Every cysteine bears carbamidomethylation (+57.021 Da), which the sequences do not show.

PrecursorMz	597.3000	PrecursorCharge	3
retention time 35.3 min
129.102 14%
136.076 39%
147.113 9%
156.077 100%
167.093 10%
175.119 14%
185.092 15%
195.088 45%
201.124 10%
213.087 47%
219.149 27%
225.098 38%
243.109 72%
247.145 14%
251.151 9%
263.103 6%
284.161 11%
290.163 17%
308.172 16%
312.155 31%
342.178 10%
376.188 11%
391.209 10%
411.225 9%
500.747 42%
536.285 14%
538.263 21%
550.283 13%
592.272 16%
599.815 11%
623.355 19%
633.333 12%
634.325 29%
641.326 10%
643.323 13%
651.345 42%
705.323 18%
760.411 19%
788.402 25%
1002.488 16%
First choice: HGITELHPDVVSYVSH [confident, 99%]
Modifications: none
Calculated monoisotopic mass: 1788.8795 Da
Precursor mass error: -0.7 ppm
Bond coverage: 12 of 15
Protein match: Transcription initiation factor TFIID subunit 4 (TAF4, O00268)
Location: 889-904
Precursor neutral mass: 1788.878 Da
Peptide ends: one end was not made by the enzyme
Residues whose order the peaks leave open: H1-G2, T4-E5, P8-D9
Peaks accounted for:
129.102 14% ?
136.076 39% immonium Y
147.113 9% ?
156.077 100% y1
167.093 10% a2
175.119 14% ?
185.092 15% int(PD-CO)
195.088 45% b2
201.124 10% ?
213.087 47% int(PD)
219.149 27% ?
225.098 38% y2-H2O
243.109 72% y2
247.145 14% ?
251.151 9% int(LH)
263.103 6% ?
284.161 11% ?
290.163 17% b3-H2O
308.172 16% b3
312.155 31% int(PDV)
342.178 10% y3
376.188 11% ?
391.209 10% b4-H2O
411.225 9% int(PDVV)
500.747 42% b9^2
536.285 14% ?
538.263 21% b5
550.283 13% b10^2
592.272 16% y5
599.815 11% b11^2
623.355 19% a6
633.333 12% b6-H2O
634.325 29% b12-H2O^2
641.326 10% ?
643.323 13% b12^2
651.345 42% b6
705.323 18% ?
760.411 19% a7
788.402 25% b7
1002.488 16% y9

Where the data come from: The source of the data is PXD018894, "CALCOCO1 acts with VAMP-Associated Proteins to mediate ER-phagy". Sample source (organism): Homo sapiens. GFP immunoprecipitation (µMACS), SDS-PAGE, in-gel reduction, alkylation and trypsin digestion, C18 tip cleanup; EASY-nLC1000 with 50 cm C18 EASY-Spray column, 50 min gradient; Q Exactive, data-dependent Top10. The proteins underwent trypsin digestion. Measured on Q Exactive (HCD).